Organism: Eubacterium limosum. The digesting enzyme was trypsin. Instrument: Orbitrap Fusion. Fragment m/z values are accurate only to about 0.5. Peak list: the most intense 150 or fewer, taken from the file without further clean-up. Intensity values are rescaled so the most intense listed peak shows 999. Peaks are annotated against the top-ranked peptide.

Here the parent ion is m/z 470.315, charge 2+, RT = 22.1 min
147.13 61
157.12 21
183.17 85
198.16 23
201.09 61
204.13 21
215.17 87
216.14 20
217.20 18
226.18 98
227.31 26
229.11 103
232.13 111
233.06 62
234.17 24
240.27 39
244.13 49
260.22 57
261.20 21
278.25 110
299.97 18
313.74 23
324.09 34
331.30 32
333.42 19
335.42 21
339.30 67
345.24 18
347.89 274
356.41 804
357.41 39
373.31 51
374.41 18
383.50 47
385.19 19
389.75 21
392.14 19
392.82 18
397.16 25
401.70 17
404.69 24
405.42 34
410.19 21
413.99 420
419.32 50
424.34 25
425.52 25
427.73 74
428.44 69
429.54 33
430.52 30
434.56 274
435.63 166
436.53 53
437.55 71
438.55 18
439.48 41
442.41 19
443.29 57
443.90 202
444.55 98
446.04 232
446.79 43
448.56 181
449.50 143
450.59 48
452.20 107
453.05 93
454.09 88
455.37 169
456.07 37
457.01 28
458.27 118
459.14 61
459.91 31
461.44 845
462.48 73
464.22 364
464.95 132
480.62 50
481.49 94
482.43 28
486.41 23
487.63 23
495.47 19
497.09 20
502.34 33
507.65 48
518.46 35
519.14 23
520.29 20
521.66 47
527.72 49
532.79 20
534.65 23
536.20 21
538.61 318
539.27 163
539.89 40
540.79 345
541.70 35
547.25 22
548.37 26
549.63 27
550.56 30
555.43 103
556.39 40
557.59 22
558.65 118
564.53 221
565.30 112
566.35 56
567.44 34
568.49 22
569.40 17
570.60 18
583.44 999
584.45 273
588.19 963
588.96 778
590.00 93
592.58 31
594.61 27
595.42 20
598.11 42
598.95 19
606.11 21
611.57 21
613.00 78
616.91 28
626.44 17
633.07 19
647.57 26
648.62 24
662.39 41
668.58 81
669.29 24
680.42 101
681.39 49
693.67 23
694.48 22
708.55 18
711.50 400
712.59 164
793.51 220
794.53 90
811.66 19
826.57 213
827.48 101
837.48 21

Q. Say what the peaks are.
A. 583.44: y_5 | 461.44: precursor-H2O 2+ | 356.41: y_6 2+ | 413.99: y_7 2+ | 711.50: y_6 | 584.45: y_5 isotope | 793.51: b_7 | 826.57: y_7 | 712.59: y_6 isotope | 229.11: b_2 | 680.42: b_6 | 827.48: y_7 isotope | 794.53: b_7 isotope | 339.30: b_3-H2O | 147.13: y_1 | 201.09: a_2 | 260.22: y_2 | 373.31: y_3 | 681.39: b_6 isotope | 662.39: b_6-H2O | 486.41: y_4 | 374.41: y_3 isotope

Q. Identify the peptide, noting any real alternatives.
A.
1. IDKPILLK 99%

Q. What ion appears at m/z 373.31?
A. Peak m/z 373.31 -> y_3: the last 3 residues (LLK), charge 1+.

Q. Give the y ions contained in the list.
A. y1, y2, y3, y4, y5, y6 and y7.

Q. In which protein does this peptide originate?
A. 3-deoxy-7-phosphoheptulonate synthase (aroF, A0ABT5UUX8), residues 199 to 206; number of other genes with the same peptide: 2.

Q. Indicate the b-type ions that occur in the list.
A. b2, b6 and b7.